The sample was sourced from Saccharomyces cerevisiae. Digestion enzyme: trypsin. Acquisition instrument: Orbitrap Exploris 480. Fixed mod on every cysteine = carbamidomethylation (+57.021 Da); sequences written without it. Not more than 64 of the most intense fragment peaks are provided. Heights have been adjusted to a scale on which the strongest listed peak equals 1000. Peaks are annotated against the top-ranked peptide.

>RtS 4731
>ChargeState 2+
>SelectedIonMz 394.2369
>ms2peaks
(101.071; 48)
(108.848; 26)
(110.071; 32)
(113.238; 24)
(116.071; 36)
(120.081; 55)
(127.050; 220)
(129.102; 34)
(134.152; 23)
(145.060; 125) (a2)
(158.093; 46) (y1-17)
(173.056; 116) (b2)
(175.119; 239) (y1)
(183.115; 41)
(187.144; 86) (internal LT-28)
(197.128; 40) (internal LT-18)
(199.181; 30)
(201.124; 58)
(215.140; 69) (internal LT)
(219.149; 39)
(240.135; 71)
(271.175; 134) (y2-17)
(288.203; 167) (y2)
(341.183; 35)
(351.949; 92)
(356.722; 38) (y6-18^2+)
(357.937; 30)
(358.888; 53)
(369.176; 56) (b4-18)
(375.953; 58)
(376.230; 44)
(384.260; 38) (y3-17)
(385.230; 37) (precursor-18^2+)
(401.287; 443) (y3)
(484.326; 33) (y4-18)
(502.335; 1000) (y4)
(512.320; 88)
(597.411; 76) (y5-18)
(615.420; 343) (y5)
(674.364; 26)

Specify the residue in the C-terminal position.
R, that is, arginine.

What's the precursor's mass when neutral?
M = (m/z − 1.00728) × 2 = 786.459 Da.

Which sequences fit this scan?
{"GDLTILR": 0.99}

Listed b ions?
b2.

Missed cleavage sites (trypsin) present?
Zero missed sites.

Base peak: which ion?
The identity of the m/z 502.335 peak is y4: the last 4 residues (TILR), charge 1+.